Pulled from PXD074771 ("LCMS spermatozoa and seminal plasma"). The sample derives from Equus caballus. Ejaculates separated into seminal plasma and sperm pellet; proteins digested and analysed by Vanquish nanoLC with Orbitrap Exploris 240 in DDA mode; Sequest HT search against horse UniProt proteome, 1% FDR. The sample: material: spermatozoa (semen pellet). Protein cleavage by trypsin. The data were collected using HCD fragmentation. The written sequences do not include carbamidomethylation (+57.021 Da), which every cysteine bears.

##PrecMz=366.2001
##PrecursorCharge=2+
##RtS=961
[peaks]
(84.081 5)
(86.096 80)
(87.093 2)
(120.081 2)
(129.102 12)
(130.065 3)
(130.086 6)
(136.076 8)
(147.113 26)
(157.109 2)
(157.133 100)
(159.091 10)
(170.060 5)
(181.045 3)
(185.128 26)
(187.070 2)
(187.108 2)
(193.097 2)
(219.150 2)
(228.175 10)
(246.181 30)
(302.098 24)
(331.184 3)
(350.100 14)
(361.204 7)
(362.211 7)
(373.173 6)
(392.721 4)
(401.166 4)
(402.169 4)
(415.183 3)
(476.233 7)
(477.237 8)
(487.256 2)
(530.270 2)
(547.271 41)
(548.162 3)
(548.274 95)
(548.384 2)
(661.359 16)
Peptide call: ALADDVK [99%]
Modifications: none
Chemical formula: C31H54N8O12
Mass error: -0.6 ppm
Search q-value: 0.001
Organism: Equus caballus
Order not shown by the fragments: A1-L2
What each peak is: y1 (147.113), y2 (246.181), y3 (361.204), y4 (476.233), y5 (547.271), b2 (185.128), y1-18 (129.102), y1-17 (130.086), a2 (157.133), internal AD (187.070), internal ADD (302.098), internal ADDV (401.166), internal LADD (415.183), K-17 immonium (84.081), L/I immonium (86.096)